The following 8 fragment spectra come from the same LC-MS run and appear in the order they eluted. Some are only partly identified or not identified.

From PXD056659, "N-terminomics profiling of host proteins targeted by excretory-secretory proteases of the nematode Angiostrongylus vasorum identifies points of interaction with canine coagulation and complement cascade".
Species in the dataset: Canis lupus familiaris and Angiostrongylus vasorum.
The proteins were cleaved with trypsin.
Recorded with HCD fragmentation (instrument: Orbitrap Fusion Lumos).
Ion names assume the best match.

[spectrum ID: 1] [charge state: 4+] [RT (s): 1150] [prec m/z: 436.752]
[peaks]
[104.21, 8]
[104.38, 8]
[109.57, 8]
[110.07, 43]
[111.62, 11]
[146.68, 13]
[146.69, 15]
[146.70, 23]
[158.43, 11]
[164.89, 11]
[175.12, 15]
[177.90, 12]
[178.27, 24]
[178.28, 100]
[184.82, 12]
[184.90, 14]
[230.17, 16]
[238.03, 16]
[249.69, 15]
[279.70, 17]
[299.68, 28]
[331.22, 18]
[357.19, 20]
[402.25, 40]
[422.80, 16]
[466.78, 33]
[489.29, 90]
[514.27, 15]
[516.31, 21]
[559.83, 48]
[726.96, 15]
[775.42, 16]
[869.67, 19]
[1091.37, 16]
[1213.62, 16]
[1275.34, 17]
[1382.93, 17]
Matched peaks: y1 at 175.12; y6 2+ at 466.78; y7 2+ at 516.31; y8 2+ at 559.83; b1 at 331.22; b2 at 402.25; b3 at 489.29; b5 2+ at 357.19; immonium H at 110.07; tag ion at 230.17
Candidate: [TMT6plex]-TASHSVSK[TMT6plex]QGQR
Estimated confidence: 0.99

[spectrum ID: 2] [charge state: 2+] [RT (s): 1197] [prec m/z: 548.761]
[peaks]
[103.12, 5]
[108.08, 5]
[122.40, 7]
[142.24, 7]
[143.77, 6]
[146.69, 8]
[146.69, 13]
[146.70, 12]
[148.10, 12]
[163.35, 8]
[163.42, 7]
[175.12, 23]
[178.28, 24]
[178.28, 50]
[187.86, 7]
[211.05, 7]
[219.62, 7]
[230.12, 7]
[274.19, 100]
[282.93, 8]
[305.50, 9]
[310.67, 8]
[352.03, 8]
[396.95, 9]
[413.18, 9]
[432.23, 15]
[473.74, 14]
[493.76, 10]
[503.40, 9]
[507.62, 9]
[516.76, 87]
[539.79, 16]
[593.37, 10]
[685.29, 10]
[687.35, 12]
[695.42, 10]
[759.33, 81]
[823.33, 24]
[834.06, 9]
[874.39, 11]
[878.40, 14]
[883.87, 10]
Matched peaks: y1 at 175.12; y2 at 274.19; b2 at 432.23; b5 at 823.33; b5-CH4SO at 759.33; prec-CH4SO 2+ at 516.76
Candidate: [TMT6plex]-SDM[Oxidation]EDVR
Estimated confidence: 0.95

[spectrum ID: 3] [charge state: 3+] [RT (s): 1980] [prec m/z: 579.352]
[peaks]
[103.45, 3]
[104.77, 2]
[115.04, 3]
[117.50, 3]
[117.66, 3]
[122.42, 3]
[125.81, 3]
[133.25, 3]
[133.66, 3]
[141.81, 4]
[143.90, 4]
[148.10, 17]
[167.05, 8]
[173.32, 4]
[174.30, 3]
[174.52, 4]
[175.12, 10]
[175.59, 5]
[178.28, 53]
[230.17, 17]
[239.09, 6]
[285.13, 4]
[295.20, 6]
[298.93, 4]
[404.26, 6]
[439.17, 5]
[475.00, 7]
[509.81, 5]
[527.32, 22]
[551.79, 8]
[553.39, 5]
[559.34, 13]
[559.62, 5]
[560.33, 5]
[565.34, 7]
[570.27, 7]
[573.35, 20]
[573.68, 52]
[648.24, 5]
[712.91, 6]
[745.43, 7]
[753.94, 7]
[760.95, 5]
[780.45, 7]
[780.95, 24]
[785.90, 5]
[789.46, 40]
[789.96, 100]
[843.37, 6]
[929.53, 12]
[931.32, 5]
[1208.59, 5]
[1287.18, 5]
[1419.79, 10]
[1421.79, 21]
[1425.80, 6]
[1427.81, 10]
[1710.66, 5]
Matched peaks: y1 at 175.12; y3 2+ at 295.20; y6 at 929.53; b3 2+ at 404.26; b5 2+ at 509.81; prec-H2O 3+ at 573.35; prec-NH3 3+ at 573.68; tag ion at 230.17
Candidate: [TMT6plex]-GYK[TMT6plex]PNEGK[TMT6plex]R
Estimated confidence: 0.35

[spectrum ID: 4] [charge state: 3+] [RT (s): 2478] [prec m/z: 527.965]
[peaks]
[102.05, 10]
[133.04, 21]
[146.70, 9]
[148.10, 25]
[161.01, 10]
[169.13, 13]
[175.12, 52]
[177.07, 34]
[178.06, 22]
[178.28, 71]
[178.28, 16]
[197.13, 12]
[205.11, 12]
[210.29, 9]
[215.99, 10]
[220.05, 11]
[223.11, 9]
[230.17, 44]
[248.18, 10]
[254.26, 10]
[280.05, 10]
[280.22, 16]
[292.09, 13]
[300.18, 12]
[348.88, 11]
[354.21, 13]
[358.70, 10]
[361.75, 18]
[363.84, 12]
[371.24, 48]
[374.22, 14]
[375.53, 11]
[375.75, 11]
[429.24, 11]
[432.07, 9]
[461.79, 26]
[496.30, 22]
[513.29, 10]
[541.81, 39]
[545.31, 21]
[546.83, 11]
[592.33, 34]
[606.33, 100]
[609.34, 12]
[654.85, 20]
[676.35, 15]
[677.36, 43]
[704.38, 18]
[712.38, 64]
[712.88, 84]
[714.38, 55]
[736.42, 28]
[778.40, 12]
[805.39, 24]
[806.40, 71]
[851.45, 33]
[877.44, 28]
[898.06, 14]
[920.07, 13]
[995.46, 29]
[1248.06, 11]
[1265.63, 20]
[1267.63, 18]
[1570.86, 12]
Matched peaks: y1 at 175.12; y3 at 371.24; y8 at 995.46; b2 2+ at 375.75; b4 2+ at 461.79; b5 2+ at 541.81; b6 2+ at 606.33; b7 2+ at 654.85; b8 2+ at 704.38; y3-NH3 at 354.21; immonium E at 102.05; immonium C(cam) at 133.04; tag ion at 230.17
Candidate: [TMT6plex]-K[TMT6plex]YTAC[Carbamidomethyl]EPVR
Estimated confidence: 0.99

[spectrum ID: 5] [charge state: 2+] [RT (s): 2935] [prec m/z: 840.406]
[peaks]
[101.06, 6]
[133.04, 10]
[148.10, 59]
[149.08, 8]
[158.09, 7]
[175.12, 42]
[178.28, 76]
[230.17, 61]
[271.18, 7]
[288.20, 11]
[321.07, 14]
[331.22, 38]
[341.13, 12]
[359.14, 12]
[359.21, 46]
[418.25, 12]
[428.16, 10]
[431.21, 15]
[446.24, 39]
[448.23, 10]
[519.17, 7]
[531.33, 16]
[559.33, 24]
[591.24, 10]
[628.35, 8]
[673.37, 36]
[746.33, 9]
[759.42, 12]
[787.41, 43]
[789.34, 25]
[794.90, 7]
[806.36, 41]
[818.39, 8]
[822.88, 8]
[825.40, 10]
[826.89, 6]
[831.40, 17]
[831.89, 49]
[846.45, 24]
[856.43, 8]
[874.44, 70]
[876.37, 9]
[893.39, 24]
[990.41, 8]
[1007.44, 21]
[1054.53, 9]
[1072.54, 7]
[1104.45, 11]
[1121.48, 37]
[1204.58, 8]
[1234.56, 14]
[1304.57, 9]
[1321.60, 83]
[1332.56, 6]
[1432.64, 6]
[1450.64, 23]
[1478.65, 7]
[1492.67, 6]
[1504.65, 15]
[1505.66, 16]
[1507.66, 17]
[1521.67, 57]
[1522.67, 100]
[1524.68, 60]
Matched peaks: y1 at 175.12; y2 at 288.20; y3 at 448.23; y6 at 806.36; y7 at 893.39; y8 at 1007.44; y9 at 1121.48; y10 at 1234.56; y11 at 1321.60; b1 at 359.21; b2 at 446.24; b3 at 559.33; b4 at 673.37; b5 at 787.41; b6 at 874.44; b8 at 1072.54; y1-NH3 at 158.09; y2-NH3 at 271.18; y3-NH3 at 431.21; y4-NH3 at 591.24; y6-NH3 at 789.34; y7-NH3 at 876.37; y8-NH3 at 990.41; y9-NH3 at 1104.45; y11-NH3 at 1304.57; b6-H2O at 856.43; b8-H2O at 1054.53; a1 at 331.22; a2 at 418.25; a3 at 531.33; a5 at 759.42; a6 at 846.45; prec-H2O 2+ at 831.40; prec-NH3 2+ at 831.89; internal C[Carbamidomethyl]C[Carbamidomethyl] at 321.07; internal PTC[Carbamidomethyl]-H2O at 341.13; internal PTC[Carbamidomethyl] at 359.14; internal PTC[Carbamidomethyl]C[Carbamidomethyl] at 519.17; immonium C(cam) at 133.04; tag ion at 230.17
Candidate: [TMT6plex]-ESLNNSPTC[Carbamidomethyl]C[Carbamidomethyl]LR
Estimated confidence: 0.99

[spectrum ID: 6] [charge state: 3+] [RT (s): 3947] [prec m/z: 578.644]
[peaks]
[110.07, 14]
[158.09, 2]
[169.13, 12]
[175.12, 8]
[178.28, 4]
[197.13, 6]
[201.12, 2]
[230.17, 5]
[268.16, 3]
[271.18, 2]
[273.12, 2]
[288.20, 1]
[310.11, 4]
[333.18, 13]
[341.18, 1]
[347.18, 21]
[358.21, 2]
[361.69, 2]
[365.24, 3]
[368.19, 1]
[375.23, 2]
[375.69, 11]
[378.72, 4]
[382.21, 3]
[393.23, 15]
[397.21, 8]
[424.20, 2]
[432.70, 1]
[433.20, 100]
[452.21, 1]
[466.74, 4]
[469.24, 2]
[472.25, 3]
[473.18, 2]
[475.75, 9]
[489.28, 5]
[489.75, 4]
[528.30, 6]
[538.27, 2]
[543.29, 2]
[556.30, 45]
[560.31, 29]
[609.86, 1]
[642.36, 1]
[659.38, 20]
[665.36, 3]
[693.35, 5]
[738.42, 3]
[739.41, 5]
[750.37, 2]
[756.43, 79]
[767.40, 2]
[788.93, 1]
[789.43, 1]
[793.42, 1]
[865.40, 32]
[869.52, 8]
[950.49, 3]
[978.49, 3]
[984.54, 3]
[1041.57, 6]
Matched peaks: y1 at 175.12; y2 at 288.20; y3 at 375.23; y4 at 489.28; y5 at 560.31; y6 at 659.38; y7 at 756.43; y7 2+ at 378.72; y8 at 869.52; y9 at 984.54; y10 at 1041.57; b1 at 393.23; b2 at 556.30; b3 at 693.35; b3 2+ at 347.18; b4 at 750.37; b4 2+ at 375.69; b5 at 865.40; b5 2+ at 433.20; b6 at 978.49; b6 2+ at 489.75; b7 2+ at 538.27; y1-NH3 at 158.09; y2-NH3 at 271.18; y3-NH3 at 358.21; y4-NH3 at 472.25; y5-NH3 at 543.29; y6-NH3 at 642.36; y7-H2O at 738.42; y7-NH3 at 739.41; b5-H2O 2+ at 424.20; a1 at 365.24; a2 at 528.30; a3 at 665.36; a6 at 950.49; internal PV-CO at 169.13; internal PV at 197.13; internal SL at 201.12; internal PVA at 268.16; internal ANS at 273.12; internal HGD at 310.11; internal PVAN at 382.21; internal PVANS at 469.24; internal YHGD at 473.18; immonium H at 110.07; tag ion at 230.17
Candidate: [TMT6plex]-YYHGDIPVANSLR
Estimated confidence: 0.99

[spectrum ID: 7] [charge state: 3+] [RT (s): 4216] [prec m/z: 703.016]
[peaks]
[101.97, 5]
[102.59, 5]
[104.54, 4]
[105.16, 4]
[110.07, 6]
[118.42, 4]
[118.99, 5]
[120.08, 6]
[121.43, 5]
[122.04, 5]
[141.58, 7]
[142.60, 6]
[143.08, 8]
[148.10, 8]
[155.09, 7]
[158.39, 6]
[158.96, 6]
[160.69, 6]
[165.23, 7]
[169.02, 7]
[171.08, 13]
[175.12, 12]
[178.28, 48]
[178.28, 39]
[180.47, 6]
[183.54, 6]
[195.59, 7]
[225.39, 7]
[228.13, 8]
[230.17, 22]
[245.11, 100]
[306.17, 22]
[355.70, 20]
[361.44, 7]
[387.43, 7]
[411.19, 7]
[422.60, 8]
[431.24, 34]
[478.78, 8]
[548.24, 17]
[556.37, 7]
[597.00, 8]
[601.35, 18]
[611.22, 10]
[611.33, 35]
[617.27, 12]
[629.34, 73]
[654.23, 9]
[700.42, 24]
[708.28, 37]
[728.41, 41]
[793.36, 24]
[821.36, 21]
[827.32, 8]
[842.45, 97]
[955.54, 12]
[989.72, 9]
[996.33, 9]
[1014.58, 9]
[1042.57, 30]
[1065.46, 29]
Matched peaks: y2 at 245.11; y9 at 1065.46; b3 at 431.24; b5 at 629.34; b6 at 728.41; b7 at 842.45; b8 at 955.54; b9 at 1042.57; b5-H2O at 611.33; a5 at 601.35; a6 at 700.42; a9 at 1014.58; internal NL at 228.13; internal PPSE at 411.19; internal PPSEH at 548.24; internal PSEHC[Carbamidomethyl] at 611.22; internal PPSEHC[Carbamidomethyl] at 708.28; immonium H at 110.07; tag ion at 230.17
Candidate: [TMT6plex]-SGGPTVNLSPPSEHC[Carbamidomethyl]IPE
Estimated confidence: 0.90

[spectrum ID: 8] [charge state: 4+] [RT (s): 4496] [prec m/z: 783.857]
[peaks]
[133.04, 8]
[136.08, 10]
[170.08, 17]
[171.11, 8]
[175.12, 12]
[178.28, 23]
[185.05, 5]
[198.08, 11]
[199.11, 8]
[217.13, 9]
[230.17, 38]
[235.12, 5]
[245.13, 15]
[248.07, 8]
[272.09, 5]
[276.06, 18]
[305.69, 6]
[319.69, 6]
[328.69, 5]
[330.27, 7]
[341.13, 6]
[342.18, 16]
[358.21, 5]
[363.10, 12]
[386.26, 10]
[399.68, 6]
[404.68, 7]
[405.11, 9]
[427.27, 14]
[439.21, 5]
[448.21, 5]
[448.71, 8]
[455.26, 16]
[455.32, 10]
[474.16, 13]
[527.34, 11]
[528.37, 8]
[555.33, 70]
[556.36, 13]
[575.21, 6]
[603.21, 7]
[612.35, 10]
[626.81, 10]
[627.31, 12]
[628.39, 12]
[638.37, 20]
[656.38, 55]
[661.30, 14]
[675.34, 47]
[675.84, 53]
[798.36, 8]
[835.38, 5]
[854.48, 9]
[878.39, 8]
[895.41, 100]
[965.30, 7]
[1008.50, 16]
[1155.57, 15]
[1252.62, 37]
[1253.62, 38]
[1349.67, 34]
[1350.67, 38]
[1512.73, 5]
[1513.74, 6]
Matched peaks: y1 at 175.12; y5 at 661.30; y6 at 798.36; y6 2+ at 399.68; y7 at 895.41; y7 2+ at 448.21; y8 at 1008.50; y9 at 1155.57; y10 at 1252.62; y10 2+ at 626.81; y11 at 1349.67; y11 2+ at 675.34; y12 at 1512.73; b2 at 555.33; b3 at 656.38; b3 2+ at 328.69; b5 at 854.48; y7-NH3 at 878.39; y7-H2O 2+ at 439.21; b3-H2O at 638.37; b3-H2O 2+ at 319.69; a2 at 527.34; a3 at 628.39; internal TP-CO at 171.11; internal TP at 199.11; internal PF-CO at 217.13; internal PH at 235.12; internal PF at 245.13; internal SC[Carbamidomethyl] at 248.07; internal C[Carbamidomethyl]D at 276.06; internal PPF at 342.18; internal PFL at 358.21; internal SC[Carbamidomethyl]D at 363.10; internal C[Carbamidomethyl]DE at 405.11; internal PPFL at 455.26; internal PTC[Carbamidomethyl]D at 474.16; internal PTC[Carbamidomethyl]DE at 603.21; immonium C(cam) at 133.04; immonium Y at 136.08; tag ion at 230.17; y10 2+ 13C at 627.31; y11 2+ 13C at 675.84; y10 13C at 1253.62; y11 13C at 1350.67; y12 13C at 1513.74
Candidate: [TMT6plex]-PK[Succinyl]TPTC[Carbamidomethyl]DESC[Carbamidomethyl]DYPPFLPHGYHER
Estimated confidence: 0.90